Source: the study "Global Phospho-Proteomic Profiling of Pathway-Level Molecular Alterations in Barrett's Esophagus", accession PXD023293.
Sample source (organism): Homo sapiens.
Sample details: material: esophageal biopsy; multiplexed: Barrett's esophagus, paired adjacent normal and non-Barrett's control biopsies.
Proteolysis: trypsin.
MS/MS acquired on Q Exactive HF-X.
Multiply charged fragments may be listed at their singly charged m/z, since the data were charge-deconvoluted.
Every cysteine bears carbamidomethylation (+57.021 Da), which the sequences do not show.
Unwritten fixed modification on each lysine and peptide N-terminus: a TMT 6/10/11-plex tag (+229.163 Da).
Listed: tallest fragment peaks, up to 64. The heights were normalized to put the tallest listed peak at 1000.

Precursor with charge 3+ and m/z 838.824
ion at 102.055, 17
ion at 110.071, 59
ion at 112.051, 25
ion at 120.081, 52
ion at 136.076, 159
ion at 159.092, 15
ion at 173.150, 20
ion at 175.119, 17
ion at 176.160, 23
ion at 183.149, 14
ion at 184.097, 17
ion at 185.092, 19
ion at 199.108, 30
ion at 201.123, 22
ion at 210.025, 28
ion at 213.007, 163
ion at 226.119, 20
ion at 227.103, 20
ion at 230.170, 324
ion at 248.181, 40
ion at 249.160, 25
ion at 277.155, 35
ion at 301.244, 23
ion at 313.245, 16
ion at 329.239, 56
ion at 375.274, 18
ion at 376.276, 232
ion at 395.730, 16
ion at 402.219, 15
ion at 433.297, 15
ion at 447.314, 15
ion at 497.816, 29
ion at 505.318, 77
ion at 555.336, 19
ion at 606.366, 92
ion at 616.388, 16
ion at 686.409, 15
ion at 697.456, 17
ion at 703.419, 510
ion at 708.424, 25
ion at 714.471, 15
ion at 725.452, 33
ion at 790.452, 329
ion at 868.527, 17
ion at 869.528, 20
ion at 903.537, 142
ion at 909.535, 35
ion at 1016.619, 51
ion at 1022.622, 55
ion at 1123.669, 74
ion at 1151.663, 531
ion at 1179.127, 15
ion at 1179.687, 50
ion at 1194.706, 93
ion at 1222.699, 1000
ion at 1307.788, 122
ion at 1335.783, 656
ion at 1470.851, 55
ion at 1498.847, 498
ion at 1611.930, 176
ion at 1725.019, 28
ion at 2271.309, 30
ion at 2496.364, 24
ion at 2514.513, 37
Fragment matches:
y1+: 376.276
y2+: 505.318
y3+: 606.366
y4+: 703.419
y5+: 790.452
y5++: 395.730
y6+: 903.537
y7+: 1016.619
y8+: 1179.687
b4+: 725.452
b6+: 909.535
b7+: 1022.622
b8+: 1151.663
b9+: 1222.699
b10+: 1335.783
b11+: 1498.847
b12+: 1611.930
b13+: 1725.019
b4-NH3+: 708.424
a4+: 697.456
a8+: 1123.669
a9+: 1194.706
a10+: 1307.788
a11+: 1470.851
internal PS: 185.092
internal PT: 199.108
internal SL: 201.123
internal EP: 227.103
internal IY-CO: 249.160
internal IY: 277.155
Imm-E: 102.055
Imm-Y: 136.076
whole tag: 230.170
Suggested sequence: REPIPSLEAIYLLSPTEK (prob. 99%)
Chemical formula: C110[13C]8H194N24[15N]2O33
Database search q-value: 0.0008
Protein: Syntaxin-binding protein 2 (STXBP2, Q15833)
Position in protein: 65-82
Neutral mass: 2513.450 Da